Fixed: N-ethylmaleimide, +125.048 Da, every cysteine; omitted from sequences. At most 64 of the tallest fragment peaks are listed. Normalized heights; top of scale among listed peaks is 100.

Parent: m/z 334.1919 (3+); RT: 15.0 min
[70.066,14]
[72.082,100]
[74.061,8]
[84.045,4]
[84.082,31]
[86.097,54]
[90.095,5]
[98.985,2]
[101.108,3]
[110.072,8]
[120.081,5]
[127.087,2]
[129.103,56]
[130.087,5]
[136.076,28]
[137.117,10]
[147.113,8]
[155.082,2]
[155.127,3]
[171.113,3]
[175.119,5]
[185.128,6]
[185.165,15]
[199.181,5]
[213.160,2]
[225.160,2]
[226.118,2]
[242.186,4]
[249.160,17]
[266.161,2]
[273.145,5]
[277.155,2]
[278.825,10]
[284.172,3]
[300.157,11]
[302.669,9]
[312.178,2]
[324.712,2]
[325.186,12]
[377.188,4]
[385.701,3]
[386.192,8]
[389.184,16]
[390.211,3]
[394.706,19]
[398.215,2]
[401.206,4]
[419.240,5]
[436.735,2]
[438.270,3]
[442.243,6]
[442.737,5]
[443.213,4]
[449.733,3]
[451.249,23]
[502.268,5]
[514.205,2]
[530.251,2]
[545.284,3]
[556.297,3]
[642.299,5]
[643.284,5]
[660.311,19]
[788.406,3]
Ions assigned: y1 +K (147.113), y1(2+) (74.061), y2 +H (284.172), y3 +N (398.215), y4 +F (545.284), y4(2+) (273.145), y5 +D (660.311), y6 +K (788.406), y6(2+) (394.706), y7(2+) +L (451.249), b2 +VL (213.160), y1-18 (129.103), y1-17 (130.087), y2-18 (266.161), y5-18 (642.299), y5-17 (643.284), y6-18(2+) (385.701), y6-17(2+) (386.192), y7-18(2+) (442.243), y7-17(2+) (442.737), b4-18 (438.270), a2 (185.165), int. LK (242.186), int. DFNH (514.205), immonium V (72.082), immonium K-17 (84.082), immonium L/I (86.097), immonium K (101.108), immonium H (110.072), immonium F (120.081)
Proposed sequence: VLKDFNHK [high]
PTMs: none; Calculated mass: 999.5502 Da; Error: +3.7 ppm; Share of listed intensity explained: 67%; Bonds covered: 7 of 7; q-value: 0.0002; Source protein: non-specific serine/threonine protein kinase (Pak3, A0A0B4KGS4); Position in protein: 341-348; Order not shown by the fragments: none

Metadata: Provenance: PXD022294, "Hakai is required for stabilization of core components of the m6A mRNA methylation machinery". Species sampled: Drosophila melanogaster. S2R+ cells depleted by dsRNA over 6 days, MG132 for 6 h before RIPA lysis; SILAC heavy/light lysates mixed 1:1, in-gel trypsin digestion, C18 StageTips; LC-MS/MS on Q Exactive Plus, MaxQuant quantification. Proteolysis: trypsin. These are HCD spectra acquired on Q Exactive Plus.